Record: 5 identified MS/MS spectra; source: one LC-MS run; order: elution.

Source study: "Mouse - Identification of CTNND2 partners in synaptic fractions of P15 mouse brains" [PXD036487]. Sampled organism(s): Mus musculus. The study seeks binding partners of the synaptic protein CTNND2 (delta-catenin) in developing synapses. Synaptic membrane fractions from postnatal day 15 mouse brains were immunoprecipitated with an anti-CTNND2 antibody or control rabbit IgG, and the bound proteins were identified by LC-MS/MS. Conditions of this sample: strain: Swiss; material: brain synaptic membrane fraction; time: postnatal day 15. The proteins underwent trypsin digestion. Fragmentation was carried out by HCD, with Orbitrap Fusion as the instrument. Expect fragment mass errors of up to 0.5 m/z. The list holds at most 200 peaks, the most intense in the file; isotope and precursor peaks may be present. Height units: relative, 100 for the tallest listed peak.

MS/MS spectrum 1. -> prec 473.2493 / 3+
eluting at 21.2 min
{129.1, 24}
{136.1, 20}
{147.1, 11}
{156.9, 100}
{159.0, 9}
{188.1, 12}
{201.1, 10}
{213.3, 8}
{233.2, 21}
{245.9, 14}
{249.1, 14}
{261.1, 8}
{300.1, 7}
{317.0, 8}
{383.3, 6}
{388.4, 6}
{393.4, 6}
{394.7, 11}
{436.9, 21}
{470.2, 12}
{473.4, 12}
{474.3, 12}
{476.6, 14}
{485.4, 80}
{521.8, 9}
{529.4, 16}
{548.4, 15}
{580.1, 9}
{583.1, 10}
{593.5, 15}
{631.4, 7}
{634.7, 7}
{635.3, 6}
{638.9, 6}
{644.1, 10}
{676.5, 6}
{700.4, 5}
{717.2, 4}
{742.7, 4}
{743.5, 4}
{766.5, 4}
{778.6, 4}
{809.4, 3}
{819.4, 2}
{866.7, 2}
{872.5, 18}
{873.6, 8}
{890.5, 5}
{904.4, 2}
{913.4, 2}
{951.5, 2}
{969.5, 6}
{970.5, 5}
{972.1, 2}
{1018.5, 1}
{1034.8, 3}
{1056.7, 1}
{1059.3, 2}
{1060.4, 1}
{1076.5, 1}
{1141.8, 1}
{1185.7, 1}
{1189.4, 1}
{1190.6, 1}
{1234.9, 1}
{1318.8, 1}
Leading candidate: METSPPVKGSLSGK - high, 99%
Peak labels: 485.4: y10 2+, 129.1: y1-H2O, 233.2: a2, 436.9: y9 2+, 872.5: y9, 548.4: y6, 476.6: y10-H2O 2+, 147.1: y1, 644.1: y13 2+, 873.6: y9 isotope, 261.1: b2, 388.4: y8 2+, 676.5: y7, 969.5: y10, 951.5: y10-H2O, 1056.7: y11

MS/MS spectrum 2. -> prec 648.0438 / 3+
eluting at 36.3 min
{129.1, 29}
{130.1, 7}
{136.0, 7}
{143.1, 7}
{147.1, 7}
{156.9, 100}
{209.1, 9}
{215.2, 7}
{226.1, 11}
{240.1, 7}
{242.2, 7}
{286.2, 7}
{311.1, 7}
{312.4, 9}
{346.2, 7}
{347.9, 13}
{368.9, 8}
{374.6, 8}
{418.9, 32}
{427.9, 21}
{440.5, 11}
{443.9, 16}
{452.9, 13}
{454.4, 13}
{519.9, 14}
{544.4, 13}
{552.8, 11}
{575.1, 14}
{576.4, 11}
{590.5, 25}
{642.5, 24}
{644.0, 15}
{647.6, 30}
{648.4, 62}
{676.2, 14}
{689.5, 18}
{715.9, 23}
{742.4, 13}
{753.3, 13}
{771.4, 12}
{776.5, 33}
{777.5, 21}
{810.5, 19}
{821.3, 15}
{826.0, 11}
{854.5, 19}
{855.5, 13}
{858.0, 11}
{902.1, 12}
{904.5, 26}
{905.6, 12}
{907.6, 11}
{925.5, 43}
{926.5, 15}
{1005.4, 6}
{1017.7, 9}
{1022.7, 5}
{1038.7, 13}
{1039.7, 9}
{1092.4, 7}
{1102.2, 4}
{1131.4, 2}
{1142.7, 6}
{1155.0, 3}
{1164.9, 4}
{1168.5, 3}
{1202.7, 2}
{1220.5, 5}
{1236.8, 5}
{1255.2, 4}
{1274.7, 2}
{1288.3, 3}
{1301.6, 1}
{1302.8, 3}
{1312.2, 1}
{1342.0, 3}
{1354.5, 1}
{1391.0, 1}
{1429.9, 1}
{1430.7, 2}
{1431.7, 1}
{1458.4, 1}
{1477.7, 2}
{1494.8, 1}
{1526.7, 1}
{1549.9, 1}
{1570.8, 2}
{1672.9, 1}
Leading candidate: AALLRNNTALQSVSLRSK - high, 99%
Peak labels: 925.5: b9, 776.5: y7, 418.9: b8-H2O 2+ or b12 3+, 129.1: y1-H2O, 904.5: y8, 590.5: y5, 427.9: b8 2+, 777.5: y7 isotope, 854.5: b8, 689.5: y6, 926.5: b9 isotope, 519.9: b10 2+, 454.4: b9-H2O 2+, 855.5: b8 isotope, 452.9: y8 2+, 1038.7: b10, 753.3: b7, 905.6: y8 isotope, 907.6: b9-H2O, 1017.7: y9, 1039.7: b10 isotope, 147.1: y1, 143.1: b2

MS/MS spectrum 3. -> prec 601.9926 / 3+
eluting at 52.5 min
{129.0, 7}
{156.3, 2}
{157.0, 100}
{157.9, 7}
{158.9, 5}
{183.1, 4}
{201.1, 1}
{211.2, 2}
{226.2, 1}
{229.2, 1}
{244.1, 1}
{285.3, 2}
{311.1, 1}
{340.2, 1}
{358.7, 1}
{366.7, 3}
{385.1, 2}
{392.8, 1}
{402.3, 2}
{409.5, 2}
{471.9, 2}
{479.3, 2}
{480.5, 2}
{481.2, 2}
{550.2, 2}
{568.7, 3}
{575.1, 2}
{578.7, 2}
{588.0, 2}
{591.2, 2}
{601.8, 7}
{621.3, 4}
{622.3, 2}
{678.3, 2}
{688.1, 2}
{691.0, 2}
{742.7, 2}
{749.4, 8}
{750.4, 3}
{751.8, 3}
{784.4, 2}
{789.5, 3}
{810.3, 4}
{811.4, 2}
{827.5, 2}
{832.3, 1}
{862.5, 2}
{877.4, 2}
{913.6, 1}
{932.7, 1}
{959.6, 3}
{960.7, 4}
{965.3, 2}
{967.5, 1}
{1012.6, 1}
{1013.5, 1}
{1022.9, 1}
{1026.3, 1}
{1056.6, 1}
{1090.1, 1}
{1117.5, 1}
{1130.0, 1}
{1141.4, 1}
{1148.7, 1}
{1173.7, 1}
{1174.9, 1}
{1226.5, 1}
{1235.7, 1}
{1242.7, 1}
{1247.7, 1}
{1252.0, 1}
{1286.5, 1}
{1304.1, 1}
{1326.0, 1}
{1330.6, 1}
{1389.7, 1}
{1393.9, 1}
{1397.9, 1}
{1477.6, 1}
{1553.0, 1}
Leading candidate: KNMKELTPLQAMMLR - fairly high, 90%
Peak labels: 157.0: y1-H2O, 749.4: y6, 621.3: y5, 959.6: y8, 750.4: y6 isotope, 862.5: y7, 402.3: y3-NH3, 550.2: y4, 622.3: y5 isotope

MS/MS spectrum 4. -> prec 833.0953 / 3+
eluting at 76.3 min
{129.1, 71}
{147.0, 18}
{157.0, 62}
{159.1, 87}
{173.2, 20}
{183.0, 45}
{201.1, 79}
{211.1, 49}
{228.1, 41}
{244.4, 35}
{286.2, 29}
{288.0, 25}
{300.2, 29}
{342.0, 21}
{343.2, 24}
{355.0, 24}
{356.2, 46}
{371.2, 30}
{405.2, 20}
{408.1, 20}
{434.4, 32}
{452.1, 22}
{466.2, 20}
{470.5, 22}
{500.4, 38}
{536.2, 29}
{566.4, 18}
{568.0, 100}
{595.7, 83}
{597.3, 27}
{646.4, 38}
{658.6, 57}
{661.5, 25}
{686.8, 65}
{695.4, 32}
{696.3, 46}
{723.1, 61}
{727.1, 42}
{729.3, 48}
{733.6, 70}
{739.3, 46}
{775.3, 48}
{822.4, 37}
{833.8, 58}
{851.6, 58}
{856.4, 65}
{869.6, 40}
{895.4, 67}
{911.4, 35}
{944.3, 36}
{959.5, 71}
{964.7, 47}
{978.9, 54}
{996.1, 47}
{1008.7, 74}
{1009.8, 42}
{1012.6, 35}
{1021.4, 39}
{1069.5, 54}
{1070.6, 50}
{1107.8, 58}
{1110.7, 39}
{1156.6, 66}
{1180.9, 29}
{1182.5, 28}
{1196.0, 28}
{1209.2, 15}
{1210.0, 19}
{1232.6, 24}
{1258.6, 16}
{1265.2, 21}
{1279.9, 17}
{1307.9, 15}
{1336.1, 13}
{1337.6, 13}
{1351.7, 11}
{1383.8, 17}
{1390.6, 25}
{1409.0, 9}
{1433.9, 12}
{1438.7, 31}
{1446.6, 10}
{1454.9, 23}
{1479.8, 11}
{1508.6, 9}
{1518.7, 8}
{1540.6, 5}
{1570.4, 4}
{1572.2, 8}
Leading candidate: QDVFRSLQDTAEVLSLENHPAK - fairly high, 95%
Peak labels: 1008.7: y9, 129.1: y1-H2O, 733.6: b6, 895.4: y8, 1107.8: y10, 1009.8: y9 isotope, 646.4: b5, 244.4: b2, 434.4: y4-H2O, 695.4: y6, 1390.6: b12, 343.2: b3, 470.5: y13 3+, 405.2: y7 2+, 566.4: y5, 147.0: y1, 1307.9: y12, 1409.0: y13

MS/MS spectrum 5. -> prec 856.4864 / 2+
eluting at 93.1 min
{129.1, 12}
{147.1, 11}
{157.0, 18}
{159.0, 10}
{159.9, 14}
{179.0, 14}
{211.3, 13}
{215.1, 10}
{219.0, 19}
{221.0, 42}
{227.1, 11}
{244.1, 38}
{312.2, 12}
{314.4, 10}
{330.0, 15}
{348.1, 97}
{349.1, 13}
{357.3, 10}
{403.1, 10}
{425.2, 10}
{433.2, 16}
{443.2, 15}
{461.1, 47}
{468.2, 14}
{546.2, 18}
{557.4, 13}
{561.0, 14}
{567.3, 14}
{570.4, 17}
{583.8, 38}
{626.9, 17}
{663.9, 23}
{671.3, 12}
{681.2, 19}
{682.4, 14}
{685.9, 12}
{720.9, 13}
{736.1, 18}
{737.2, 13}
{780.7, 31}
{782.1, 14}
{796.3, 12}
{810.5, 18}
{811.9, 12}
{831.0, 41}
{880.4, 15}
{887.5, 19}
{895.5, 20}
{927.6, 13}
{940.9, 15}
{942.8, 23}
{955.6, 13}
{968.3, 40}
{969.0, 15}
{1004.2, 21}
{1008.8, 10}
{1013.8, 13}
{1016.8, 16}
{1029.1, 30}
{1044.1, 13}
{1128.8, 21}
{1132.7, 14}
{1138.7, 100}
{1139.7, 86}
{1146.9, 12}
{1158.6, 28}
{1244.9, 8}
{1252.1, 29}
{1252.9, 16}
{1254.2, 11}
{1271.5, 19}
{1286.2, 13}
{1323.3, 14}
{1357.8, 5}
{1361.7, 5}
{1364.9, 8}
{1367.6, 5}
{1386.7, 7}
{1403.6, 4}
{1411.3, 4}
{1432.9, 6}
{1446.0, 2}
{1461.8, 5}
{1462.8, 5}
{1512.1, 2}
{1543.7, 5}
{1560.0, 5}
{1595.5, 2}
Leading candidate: SMEILPVGTLNVTLPK - high, 99%
Peak labels: 1138.7: y11, 348.1: b3, 1139.7: y11 isotope, 461.1: b4, 244.1: y2, 942.8: y9, 219.0: b2, 546.2: a5, 433.2: a4, 330.0: b3-H2O, 443.2: b4-H2O, 557.4: y5, 129.1: y1-H2O, 671.3: b6 or y6, 147.1: y1, 227.1: y2-NH3, 357.3: y3, 1364.9: y13